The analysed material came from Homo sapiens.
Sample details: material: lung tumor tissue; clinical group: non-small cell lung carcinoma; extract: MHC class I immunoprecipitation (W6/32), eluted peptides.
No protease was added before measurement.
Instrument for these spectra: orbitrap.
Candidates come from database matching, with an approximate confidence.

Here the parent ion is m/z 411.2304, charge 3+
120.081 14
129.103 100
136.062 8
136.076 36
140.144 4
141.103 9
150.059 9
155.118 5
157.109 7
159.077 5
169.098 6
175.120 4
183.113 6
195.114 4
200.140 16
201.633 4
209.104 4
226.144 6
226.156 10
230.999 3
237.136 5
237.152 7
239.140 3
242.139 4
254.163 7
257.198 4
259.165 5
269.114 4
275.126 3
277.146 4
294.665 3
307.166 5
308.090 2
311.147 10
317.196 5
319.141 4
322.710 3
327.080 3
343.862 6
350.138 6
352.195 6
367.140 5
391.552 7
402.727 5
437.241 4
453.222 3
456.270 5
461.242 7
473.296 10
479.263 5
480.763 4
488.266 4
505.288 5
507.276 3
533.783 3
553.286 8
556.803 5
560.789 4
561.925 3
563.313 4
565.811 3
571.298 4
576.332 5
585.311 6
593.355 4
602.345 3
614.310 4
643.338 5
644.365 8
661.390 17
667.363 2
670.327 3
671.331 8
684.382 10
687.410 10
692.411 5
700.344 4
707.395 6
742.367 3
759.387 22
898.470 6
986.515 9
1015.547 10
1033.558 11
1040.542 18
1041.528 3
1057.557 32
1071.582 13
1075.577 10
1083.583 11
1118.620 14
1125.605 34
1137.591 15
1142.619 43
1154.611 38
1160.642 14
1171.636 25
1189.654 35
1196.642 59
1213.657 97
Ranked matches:
1. RPSFRDRRAA (0.99)
Mods: none
Chemical formula: C51H86N22O14
Matched intensity: 23%
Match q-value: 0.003
Measured neutral mass: 1230.669 Da
Residues whose order the peaks leave open: S3-F4
Ions assigned: 120.08 (imm(F)) | 237.14 (b2-NH3) | 237.15 (y4++) | 254.16 (b2) | 294.67 (y5++) | 317.20 (y3) | 437.24 (y7-H2O++) | 456.27 (y4-NH3) | 473.30 (y4) | 480.76 (y8-H2O++) | 488.27 (b4) | 563.31 (b9-NH3++) | 571.30 (y5-NH3) | 644.37 (b5) | 742.37 (b6-NH3) | 759.39 (b6) | 898.47 (b7-NH3) | 1057.56 (y9-H2O) | 1071.58 (b8) | 1075.58 (y9) | 1125.61 (b9-NH3) | 1142.62 (b9)